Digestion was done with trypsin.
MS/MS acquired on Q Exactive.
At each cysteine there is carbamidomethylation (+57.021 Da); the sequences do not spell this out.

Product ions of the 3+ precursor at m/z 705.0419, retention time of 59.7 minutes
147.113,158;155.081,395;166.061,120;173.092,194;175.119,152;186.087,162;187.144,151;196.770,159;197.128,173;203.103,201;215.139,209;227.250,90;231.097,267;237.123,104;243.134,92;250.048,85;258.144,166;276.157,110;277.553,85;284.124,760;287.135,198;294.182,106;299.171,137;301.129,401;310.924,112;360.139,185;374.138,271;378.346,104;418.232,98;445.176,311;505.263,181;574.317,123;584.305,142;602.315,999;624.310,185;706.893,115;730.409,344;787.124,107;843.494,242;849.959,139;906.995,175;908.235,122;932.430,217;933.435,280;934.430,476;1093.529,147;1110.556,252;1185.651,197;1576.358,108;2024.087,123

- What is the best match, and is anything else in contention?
  ATELGQTLNENVIKPTQEK
Posterior probability: 0.99

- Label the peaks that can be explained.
  147.113 is y1; 155.081 is b2-18; 173.092 is b2; 186.087 is int(GQ); 187.144 is int(TL-28); 197.128 is int(TL-18); 203.103 is int(TE-28); 215.139 is int(TL); 231.097 is int(TE); 243.134 is int(EL); 258.144 is y2-18; 276.157 is y2; 284.124 is b3-18; 287.135 is int(GQT); 299.171 is int(LGQ); 505.263 is y4; 584.305 is y5-18; 602.315 is y5; 706.893 is y12(2+); 730.409 is y6; 843.494 is y7; 849.959 is y15(2+); 1185.651 is y10; 2024.087 is y18-18

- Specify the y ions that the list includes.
  y1, y2, y4, y5, y6, y7, y10, y12 and y15.